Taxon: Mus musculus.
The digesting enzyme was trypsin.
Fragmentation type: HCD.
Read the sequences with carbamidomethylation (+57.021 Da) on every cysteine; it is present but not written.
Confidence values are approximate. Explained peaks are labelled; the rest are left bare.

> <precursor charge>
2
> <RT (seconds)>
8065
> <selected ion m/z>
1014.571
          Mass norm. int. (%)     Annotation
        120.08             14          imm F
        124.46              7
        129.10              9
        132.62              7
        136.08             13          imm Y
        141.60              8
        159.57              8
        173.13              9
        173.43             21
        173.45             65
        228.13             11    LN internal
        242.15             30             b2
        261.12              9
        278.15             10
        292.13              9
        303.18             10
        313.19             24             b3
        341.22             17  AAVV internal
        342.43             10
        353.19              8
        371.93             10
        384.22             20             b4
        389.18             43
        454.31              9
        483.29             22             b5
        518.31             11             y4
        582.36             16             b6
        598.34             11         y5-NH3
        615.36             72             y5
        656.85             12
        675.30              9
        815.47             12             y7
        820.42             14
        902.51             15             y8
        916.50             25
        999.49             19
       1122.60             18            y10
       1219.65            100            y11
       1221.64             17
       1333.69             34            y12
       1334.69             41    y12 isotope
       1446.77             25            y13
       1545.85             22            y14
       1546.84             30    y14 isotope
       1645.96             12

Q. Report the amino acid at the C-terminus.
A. Arginine, R.

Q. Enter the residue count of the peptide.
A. Residues: 19.

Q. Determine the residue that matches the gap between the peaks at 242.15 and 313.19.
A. The residue mass of alanine (A) is 71.04, which matches the gap of 71.04.

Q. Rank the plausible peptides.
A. LQAAVVLNPGYSSIPPVFR [0.99]